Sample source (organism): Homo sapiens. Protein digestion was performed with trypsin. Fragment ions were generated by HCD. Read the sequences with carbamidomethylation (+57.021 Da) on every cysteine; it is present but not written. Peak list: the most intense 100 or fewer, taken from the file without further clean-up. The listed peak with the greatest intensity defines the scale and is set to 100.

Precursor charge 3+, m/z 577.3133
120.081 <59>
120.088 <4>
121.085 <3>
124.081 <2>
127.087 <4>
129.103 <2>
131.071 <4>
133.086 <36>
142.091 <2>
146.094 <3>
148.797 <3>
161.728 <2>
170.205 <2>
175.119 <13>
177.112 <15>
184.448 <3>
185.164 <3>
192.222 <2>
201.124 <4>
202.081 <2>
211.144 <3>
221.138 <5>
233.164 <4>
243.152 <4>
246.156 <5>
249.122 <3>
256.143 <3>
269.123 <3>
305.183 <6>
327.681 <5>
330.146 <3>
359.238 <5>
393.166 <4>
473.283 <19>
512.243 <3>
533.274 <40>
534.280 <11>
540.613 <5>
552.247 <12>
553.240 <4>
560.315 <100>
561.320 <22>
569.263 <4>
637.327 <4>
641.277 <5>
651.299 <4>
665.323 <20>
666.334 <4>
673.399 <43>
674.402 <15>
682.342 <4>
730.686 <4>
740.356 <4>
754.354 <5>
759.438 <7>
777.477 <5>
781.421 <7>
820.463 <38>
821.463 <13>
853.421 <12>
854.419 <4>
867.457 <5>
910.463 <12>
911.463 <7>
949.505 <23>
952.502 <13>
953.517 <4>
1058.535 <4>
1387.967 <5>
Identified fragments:
  560.32 y5
  120.08 F immonium
  673.40 y6
  820.46 y7
  949.51 y8
  561.32 y5 iso1
  665.32 b7-NH3
  473.28 y4
  674.40 y6 iso1
  175.12 y1
  821.46 y7 iso1
  910.46 b9
  552.25 b6-NH3
  781.42 b8
  911.46 b9 iso1
  359.24 y3
  246.16 y2
  201.12 int(LS)
  569.26 b6
  121.09 F immonium iso1
  202.08 int(SN)
Best candidate: (+43.01)-GPDGKAIVEFLSNLAR (near certain)
Elemental formula: C76H124N22O24 | Error: +1.3 ppm | Bond coverage: 9 of 15 | Organism: Homo sapiens | Measured neutral mass: 1728.918 Da